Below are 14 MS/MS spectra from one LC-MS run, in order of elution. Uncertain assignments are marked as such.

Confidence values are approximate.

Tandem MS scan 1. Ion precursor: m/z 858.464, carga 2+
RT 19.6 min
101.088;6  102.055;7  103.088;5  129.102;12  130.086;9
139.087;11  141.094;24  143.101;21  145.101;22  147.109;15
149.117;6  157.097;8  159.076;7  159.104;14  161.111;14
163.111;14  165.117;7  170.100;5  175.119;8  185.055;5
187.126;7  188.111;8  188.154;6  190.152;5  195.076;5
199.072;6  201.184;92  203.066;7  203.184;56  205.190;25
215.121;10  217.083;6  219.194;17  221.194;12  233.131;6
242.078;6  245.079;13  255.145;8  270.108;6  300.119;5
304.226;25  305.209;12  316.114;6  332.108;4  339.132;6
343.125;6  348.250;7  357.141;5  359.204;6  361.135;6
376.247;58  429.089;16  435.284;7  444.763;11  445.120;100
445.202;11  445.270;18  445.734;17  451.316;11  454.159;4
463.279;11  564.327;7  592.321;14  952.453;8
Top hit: (itraq8)-ASETGSDEAIK(itraq8)
ID confidence: high
Chemical formula: C58[13C]14H122N18[15N]2O27 | Matched intensity: 18%
Fragment ions: 451.316: y1; 376.247: b1; 463.279: b2; 592.321: b3; 952.453: b7; 445.270: b2-H2O; 348.250: a1; 435.284: a2; 564.327: a3; 102.055: imm E; 305.209: cleaved tag

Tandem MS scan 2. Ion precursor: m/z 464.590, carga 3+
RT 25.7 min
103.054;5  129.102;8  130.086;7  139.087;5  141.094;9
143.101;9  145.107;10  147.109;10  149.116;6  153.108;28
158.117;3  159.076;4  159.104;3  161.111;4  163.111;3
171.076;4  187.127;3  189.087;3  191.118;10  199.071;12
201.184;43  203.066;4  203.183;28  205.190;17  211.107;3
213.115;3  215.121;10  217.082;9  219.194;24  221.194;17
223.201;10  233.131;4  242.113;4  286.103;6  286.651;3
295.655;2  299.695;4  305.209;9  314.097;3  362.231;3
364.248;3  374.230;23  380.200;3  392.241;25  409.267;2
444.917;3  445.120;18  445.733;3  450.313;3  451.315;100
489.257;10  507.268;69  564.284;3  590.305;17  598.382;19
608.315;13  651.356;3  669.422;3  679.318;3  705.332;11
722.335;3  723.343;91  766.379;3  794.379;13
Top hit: (itraq8)-SDTDAFK(itraq8)
ID confidence: high
Chemical formula: C47[13C]14H98N14[15N]2O20 | Matched intensity: 52%
Fragment ions: 451.315: y1; 598.382: y2; 299.695: y2²⁺; 669.422: y3; 392.241: b1; 507.268: b2; 608.315: b3; 723.343: b4; 794.379: b5; 489.257: b2-H2O; 590.305: b3-H2O; 705.332: b4-H2O; 364.248: a1; 766.379: a5; 189.087: int. DT-CO; 199.071: int. DT-H2O; 217.082: int. DT; 305.209: cleaved tag

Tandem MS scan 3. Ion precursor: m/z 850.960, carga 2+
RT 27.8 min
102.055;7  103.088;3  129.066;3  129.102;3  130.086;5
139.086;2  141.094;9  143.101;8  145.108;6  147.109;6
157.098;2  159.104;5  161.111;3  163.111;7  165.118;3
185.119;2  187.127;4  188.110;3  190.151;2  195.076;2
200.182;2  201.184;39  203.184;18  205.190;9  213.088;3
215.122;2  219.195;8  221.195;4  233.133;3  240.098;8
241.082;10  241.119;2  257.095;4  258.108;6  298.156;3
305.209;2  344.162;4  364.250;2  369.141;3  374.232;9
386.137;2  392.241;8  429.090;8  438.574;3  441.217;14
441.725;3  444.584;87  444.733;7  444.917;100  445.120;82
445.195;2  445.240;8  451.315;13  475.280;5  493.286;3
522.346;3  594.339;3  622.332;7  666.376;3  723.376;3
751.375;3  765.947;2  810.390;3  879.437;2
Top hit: (itraq8)-STEEQELEK(itraq8)
ID confidence: fairly high
Chemical formula: C58[13C]14H121N17[15N]2O27 | Matched intensity: 10%
Fragment ions: 451.315: y1; 392.241: b1; 493.286: b2; 622.332: b3; 751.375: b4; 879.437: b5; 475.280: b2-H2O; 364.250: a1; 594.339: a3; 723.376: a4; 102.055: imm E; 305.209: cleaved tag

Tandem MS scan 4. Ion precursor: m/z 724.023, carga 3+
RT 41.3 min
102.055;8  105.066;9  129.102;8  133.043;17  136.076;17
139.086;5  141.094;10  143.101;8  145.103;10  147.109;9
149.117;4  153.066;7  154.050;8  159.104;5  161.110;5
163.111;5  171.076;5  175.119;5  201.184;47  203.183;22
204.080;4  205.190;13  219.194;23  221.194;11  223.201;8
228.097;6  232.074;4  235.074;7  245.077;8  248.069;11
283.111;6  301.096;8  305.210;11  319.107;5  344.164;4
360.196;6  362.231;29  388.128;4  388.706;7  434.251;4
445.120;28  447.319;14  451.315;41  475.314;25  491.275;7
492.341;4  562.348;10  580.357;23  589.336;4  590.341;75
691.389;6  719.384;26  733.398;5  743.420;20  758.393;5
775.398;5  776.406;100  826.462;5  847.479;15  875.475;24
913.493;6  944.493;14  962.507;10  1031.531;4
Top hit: (itraq8)-GLDEGVSC(cam)ASM(ox)YEK(itraq8)
ID confidence: high
Chemical formula: C77[13C]14H148N22[15N]2O32S2 | Matched intensity: 63%
Fragment ions: 451.315: y1; 580.357: y2; 743.420: y3; 362.231: b1; 475.314: b2; 590.341: b3; 719.384: b4; 776.406: b5; 875.475: b6; 962.507: b7; 826.462: y4-CH4SO; 913.493: y5-CH4SO; 758.393: b5-H2O; 944.493: b7-H2O; 447.319: a2; 562.348: a3; 691.389: a4; 847.479: a6; 204.080: int. C(cam)A-CO; 232.074: int. C(cam)A; 235.074: int. SM(ox); 245.077: int. DE; 248.069: int. SC(cam); 301.096: int. SC(cam)A-H2O; 319.107: int. SC(cam)A; 102.055: imm E; 133.043: imm C(cam); 136.076: imm Y; 305.210: cleaved tag

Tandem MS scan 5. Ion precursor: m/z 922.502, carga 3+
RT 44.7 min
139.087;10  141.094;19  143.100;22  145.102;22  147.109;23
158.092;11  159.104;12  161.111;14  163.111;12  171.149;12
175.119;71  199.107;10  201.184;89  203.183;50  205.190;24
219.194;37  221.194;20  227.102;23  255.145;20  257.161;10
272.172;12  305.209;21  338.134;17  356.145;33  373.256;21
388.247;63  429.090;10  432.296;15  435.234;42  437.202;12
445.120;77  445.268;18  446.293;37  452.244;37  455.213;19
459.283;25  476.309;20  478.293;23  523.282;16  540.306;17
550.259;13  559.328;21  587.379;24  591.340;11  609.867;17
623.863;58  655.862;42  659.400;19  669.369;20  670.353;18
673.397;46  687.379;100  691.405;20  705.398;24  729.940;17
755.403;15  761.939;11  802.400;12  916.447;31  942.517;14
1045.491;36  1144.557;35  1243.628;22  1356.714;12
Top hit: (itraq8)-M(ox)AK(itraq8)PEEVLVVENDQGEVVR
ID confidence: high
Chemical formula: C105[13C]14H201N31[15N]2O39S | Matched intensity: 43%
Fragment ions: 175.119: y1; 373.256: y3; 559.328: y5; 687.379: y6; 802.400: y7; 916.447: y8; 1045.491: y9; 1144.557: y10; 1243.628: y11; 1356.714: y12; 452.244: b1; 523.282: b2; 478.293: b3²⁺; 591.340: b5²⁺; 655.862: b6²⁺; 705.398: b7²⁺; 761.939: b8²⁺; 158.092: y1-NH3; 257.161: y2-NH3; 669.369: y6-H2O; 670.353: y6-NH3; 459.283: b2-CH4SO; 338.134: int. PEE-H2O; 356.145: int. PEE; 455.213: int. PEEV; 659.400: int. K(itraq8)PE; 305.209: cleaved tag

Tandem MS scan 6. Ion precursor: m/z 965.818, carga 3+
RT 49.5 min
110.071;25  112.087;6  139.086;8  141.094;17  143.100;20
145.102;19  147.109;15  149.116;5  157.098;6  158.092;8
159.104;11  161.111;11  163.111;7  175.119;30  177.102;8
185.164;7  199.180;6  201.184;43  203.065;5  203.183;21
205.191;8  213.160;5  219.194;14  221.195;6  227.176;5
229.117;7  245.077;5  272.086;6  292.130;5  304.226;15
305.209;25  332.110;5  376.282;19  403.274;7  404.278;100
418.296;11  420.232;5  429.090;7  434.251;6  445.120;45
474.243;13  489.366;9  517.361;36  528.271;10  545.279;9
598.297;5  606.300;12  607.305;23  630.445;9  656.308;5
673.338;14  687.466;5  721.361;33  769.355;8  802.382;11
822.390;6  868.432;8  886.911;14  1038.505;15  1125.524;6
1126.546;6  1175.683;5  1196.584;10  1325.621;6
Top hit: (itraq8)-VLLGFSSDESDVEASPREQAGGGGAR
ID confidence: high
Chemical formula: C114[13C]7H195N36[15N]O45 | Matched intensity: 53%
Fragment ions: 175.119: y1; 474.243: y6; 545.279: y7; 673.338: y8; 802.382: y9; 528.271: y11²⁺; 607.305: y13²⁺; 721.361: y15²⁺; 822.390: y17²⁺; 886.911: y18²⁺; 404.278: b1; 517.361: b2; 630.445: b3; 687.466: b4; 158.092: y1-NH3; 656.308: y8-NH3; 1038.505: y11-NH3; 1196.584: y13-NH3; 598.297: y13-H2O²⁺; 376.282: a1; 489.366: a2; 199.180: int. LL-CO; 203.065: int. SD; 227.176: int. LL; 229.117: int. VE; 245.077: int. DE; 292.130: int. GFS; 332.110: int. SDE; 112.087: imm R-NH3; 305.209: cleaved tag

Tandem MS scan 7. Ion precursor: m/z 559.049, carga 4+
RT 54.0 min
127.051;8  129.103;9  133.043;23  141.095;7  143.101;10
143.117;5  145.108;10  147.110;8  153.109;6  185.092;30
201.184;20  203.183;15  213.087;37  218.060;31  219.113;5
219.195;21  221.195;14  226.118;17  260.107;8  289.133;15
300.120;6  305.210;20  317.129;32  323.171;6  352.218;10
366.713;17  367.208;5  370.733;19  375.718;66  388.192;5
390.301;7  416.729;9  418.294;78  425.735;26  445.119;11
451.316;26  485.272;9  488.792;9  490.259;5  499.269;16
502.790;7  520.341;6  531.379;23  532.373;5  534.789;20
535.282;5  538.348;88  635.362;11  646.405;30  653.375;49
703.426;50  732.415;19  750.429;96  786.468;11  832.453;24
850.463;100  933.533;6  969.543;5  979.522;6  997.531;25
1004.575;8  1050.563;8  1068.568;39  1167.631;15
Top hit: (itraq8)-ILDGM(ox)FAVC(cam)GVPDSK(itraq8)
ID confidence: high
Chemical formula: C84[13C]14H161N23[15N]2O29S2 | Matched intensity: 76%
Fragment ions: 451.316: y1; 538.348: y2; 653.375: y3; 750.429: y4; 375.718: y4²⁺; 418.294: b1; 531.379: b2; 646.405: b3; 703.426: b4; 850.463: b5; 997.531: b6; 1068.568: b7; 1167.631: b8; 520.341: y2-H2O; 635.362: y3-H2O; 732.415: y4-H2O; 366.713: y4-H2O²⁺; 367.208: y4-NH3²⁺; 786.468: b5-CH4SO; 832.453: b5-H2O; 933.533: b6-CH4SO; 979.522: b6-H2O; 1004.575: b7-CH4SO; 1050.563: b7-H2O; 390.301: a1; 969.543: a6; 185.092: int. PD-CO; 213.087: int. PD; 218.060: int. C(cam)G; 219.113: int. FA; 260.107: int. VC(cam); 300.120: int. PDS; 317.129: int. VC(cam)G; 133.043: imm C(cam); 305.210: cleaved tag; 532.373: b2 isotope

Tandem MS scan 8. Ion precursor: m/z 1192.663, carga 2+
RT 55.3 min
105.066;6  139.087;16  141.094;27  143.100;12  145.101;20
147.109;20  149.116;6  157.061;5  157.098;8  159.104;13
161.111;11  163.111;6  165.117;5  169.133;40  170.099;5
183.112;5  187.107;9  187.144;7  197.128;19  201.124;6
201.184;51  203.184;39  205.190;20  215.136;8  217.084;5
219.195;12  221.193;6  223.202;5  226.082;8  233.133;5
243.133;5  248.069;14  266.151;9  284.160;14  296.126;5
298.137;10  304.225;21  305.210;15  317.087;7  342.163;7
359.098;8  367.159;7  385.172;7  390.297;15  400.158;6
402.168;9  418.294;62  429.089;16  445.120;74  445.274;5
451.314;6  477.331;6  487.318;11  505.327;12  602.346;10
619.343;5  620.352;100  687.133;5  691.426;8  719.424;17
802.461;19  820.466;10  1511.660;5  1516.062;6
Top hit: (itraq8)-LSDVTLVPVSC(cam)SELEK(itraq8)
ID confidence: fairly high
Chemical formula: C90[13C]14H178N24[15N]2O34S | Matched intensity: 33%
Fragment ions: 451.314: y1; 418.294: b1; 505.327: b2; 620.352: b3; 719.424: b4; 820.466: b5; 487.318: b2-H2O; 602.346: b3-H2O; 802.461: b5-H2O; 390.297: a1; 477.331: a2; 691.426: a4; 266.151: int. PVS-H2O; 284.160: int. PVS; 305.210: cleaved tag

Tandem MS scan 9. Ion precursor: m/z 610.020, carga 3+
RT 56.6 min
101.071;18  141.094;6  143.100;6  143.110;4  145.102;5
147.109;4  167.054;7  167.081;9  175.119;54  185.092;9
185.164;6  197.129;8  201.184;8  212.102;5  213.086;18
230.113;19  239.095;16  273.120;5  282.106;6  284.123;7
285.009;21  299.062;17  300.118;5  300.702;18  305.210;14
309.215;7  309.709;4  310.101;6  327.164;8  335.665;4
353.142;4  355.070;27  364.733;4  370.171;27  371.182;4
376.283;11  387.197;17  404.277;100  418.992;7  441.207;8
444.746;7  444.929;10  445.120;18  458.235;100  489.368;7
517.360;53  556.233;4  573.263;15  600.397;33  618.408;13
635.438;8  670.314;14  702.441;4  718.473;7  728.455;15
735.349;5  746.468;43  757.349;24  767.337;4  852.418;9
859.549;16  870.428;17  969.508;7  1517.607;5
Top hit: (itraq8)-VLTQLVLSPDAPDR
ID confidence: high
Chemical formula: C74[13C]7H138N21[15N]O25 | Matched intensity: 72%
Fragment ions: 175.119: y1; 387.197: y3; 458.235: y4; 573.263: y5; 670.314: y6; 335.665: y6²⁺; 757.349: y7; 870.428: y8; 969.508: y9; 404.277: b1; 517.360: b2; 618.408: b3; 746.468: b4; 859.549: b5; 273.120: y2-NH3; 370.171: y3-NH3; 185.092: y3-H2O²⁺; 441.207: y4-NH3; 556.233: y5-NH3; 852.418: y8-H2O; 600.397: b3-H2O; 728.455: b4-H2O; 376.283: a1; 489.368: a2; 718.473: a4; 212.102: int. TQ-H2O; 213.086: int. PD; 230.113: int. TQ; 282.106: int. SPD-H2O; 284.123: int. PDA; 300.118: int. SPD; 101.071: imm Q; 305.210: cleaved tag

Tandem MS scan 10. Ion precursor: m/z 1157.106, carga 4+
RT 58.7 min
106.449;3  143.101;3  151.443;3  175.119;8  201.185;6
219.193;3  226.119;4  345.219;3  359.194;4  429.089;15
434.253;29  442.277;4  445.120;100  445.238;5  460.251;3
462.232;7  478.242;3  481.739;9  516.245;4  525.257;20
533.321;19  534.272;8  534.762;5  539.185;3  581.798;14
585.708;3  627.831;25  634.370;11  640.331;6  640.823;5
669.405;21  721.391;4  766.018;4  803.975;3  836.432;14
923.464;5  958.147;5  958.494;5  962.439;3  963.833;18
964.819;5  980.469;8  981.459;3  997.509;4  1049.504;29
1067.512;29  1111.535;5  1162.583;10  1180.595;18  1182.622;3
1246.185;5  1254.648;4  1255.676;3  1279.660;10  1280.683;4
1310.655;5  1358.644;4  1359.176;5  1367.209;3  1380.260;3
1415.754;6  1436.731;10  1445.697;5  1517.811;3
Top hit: (itraq8)-EVTSDSGSIVVSGLTPGVEYTYTIQVLRDGQERDAPIVNR
ID confidence: fairly high
Chemical formula: C193[13C]7H326N55[15N]O69 | Matched intensity: 49%
Fragment ions: 175.119: y1; 669.405: y6; 1254.648: y11; 627.831: y11²⁺; 963.833: y25³⁺; 997.509: y26³⁺; 434.253: b1; 533.321: b2; 634.370: b3; 721.391: b4; 836.432: b5; 923.464: b6; 980.469: b7; 1067.512: b8; 1180.595: b9; 1279.660: b10; 1359.176: y23-H2O²⁺; 1436.731: y25-NH3²⁺; 1049.504: b8-H2O; 1162.583: b9-H2O; 359.194: int. SGLT; 981.459: b7 isotope; 1280.683: b10 isotope

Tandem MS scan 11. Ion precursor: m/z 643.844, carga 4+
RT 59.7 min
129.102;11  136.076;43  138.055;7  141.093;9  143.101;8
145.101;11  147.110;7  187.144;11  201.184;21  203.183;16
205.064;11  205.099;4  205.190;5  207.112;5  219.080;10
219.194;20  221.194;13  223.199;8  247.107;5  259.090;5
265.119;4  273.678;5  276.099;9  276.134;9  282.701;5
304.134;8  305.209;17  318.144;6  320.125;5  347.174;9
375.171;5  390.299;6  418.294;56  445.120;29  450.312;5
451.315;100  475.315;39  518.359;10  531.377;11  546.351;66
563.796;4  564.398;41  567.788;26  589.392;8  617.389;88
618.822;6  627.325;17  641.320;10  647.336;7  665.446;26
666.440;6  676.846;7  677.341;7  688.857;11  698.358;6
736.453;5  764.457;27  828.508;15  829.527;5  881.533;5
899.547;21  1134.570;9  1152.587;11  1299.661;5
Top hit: (itraq8)-IGAAFTDDGFAM(ox)GVAYTLK(itraq8)
ID confidence: high
Chemical formula: C103[13C]14H182N26[15N]2O34S | Matched intensity: 68%
Fragment ions: 451.315: y1; 564.398: y2; 282.701: y2²⁺; 665.446: y3; 828.508: y4; 899.547: y5; 418.294: b1; 475.315: b2; 546.351: b3; 617.389: b4; 764.457: b5; 1152.587: b9; 881.533: y5-H2O; 1134.570: b9-H2O; 390.299: a1; 518.359: a3; 589.392: a4; 736.453: a5; 205.064: int. M(ox)G; 205.099: int. GF; 219.080: int. AM(ox); 247.107: int. YT-H2O; 265.119: int. YT; 276.099: int. AM(ox)G; 276.134: int. GFA; 304.134: int. M(ox)GV; 320.125: int. DGF; 347.174: int. GAAF; 375.171: int. AM(ox)GV; 136.076: imm Y; 305.209: cleaved tag; 666.440: y3 isotope

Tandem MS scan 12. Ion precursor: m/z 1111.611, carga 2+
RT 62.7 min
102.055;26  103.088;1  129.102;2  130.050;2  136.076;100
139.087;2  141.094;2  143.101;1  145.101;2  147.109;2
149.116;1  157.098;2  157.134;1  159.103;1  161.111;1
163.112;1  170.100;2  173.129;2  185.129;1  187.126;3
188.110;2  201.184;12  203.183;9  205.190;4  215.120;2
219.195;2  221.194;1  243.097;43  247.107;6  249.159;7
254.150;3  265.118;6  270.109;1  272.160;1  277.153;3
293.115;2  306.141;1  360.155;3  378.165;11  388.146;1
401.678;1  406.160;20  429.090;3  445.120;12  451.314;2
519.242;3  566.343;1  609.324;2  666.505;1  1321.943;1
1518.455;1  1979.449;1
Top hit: (ac)-AEYLASIFGTEK(itraq8)DK(itraq8)
ID confidence: fairly high
Chemical formula: C87[13C]14H160N22[15N]2O31 | Matched intensity: 72%
Fragment ions: 451.314: y1; 566.343: y2; 243.097: b2; 406.160: b3; 519.242: b4; 388.146: b3-H2O; 378.165: a3; 157.134: int. LA-CO; 185.129: int. LA; 249.159: int. YL-CO; 254.150: int. LAS-H2O; 265.118: int. EY-CO; 272.160: int. LAS; 277.153: int. YL; 293.115: int. EY; 306.141: int. FGT; 102.055: imm E; 136.076: imm Y

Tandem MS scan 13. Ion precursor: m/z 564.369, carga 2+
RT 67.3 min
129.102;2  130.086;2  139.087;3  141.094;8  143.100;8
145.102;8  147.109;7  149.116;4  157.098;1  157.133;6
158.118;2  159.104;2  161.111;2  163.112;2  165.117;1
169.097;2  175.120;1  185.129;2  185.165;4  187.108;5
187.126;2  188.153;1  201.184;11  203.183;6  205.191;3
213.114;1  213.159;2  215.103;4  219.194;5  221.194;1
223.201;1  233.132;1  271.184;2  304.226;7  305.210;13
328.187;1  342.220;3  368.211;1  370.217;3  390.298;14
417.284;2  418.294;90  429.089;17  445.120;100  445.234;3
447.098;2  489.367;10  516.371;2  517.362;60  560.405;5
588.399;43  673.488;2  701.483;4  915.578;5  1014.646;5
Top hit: unidentified

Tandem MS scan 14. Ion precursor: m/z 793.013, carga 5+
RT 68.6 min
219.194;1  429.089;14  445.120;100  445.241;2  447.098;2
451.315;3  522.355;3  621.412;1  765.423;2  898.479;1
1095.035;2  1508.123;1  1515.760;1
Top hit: unknown

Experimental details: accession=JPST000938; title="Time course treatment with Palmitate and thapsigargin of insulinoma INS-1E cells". The sample was sourced from Rattus rattus. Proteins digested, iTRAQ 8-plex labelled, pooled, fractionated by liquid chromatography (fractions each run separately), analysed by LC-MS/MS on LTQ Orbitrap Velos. The sample: material: INS-1E insulinoma cells; strain: INS-1E. Proteolysis: trypsin. Acquisition: HCD on LTQ Orbitrap Velos.